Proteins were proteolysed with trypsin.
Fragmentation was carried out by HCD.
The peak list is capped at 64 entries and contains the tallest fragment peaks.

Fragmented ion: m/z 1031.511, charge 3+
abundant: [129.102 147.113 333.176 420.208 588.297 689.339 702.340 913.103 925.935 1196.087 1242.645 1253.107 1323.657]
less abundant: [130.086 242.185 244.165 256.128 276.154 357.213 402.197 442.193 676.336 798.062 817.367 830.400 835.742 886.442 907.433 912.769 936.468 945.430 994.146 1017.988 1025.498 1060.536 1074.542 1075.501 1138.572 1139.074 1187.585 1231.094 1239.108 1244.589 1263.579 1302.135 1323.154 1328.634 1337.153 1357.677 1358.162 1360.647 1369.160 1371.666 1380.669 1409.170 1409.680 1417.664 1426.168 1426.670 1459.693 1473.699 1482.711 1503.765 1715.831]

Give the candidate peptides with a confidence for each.
LKDSWVERLDFNPDRYLQDNPASGEK, 99%

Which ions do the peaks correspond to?
147.113 (y1), 276.154 (y2), 333.176 (y3), 420.208 (y4), 588.297 (y6), 702.340 (y7), 817.367 (y8), 945.430 (y9), 689.339 (y12++), 925.935 (y16++), 912.769 (y23+++), 1426.168 (y24++), 242.185 (b2), 357.213 (b3), 1242.645 (b10), 1503.765 (b12), 1715.831 (b14), 936.468 (b15++), 1074.542 (b17++), 1138.572 (b18++), 1196.087 (b19++), 1253.107 (b20++), 1337.153 (b22++), 1380.669 (b23++), 1409.170 (b24++), 1473.699 (b25++), 129.102 (y1-H2O), 130.086 (y1-NH3), 402.197 (y4-H2O), 1360.647 (y12-NH3), 1244.589 (b20-NH3++), 1328.634 (b22-NH3++), 1371.666 (b23-H2O++), 1025.498 (parent-H2O+++), 256.128 (int(PAS)), 442.193 (int(PASGE)), 913.103 (y23+++ iso1), 1139.074 (b18++ iso1), 1409.680 (b24++ iso1), 1426.670 (y24++ iso1)